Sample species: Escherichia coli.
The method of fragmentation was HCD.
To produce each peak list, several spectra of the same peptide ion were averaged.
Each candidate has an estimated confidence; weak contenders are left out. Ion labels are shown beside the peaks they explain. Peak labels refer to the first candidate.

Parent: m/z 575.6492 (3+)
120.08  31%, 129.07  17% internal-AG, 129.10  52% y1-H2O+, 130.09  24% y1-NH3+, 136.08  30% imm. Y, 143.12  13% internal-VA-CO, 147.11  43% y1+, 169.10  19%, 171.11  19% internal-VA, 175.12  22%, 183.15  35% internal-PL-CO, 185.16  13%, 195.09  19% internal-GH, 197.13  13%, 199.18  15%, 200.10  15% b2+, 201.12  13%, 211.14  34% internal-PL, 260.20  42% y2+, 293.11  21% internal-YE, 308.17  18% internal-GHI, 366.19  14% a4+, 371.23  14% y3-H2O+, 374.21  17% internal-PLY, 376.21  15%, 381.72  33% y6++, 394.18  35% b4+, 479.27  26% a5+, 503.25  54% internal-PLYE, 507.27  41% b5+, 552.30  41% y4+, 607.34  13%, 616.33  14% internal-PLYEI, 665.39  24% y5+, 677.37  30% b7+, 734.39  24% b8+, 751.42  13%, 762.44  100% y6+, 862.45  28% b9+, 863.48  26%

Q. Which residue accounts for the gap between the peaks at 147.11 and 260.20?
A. Observed 113.09, residue mass 113.08, matched to leucine or isoleucine (L/I).

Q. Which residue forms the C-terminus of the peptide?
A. K, lysine.

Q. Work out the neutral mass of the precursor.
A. 1723.926 Da, from (m/z − 1.00728) × 3.

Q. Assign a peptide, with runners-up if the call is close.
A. AQGHIVAGQTPLYEIK [very strong, 99%]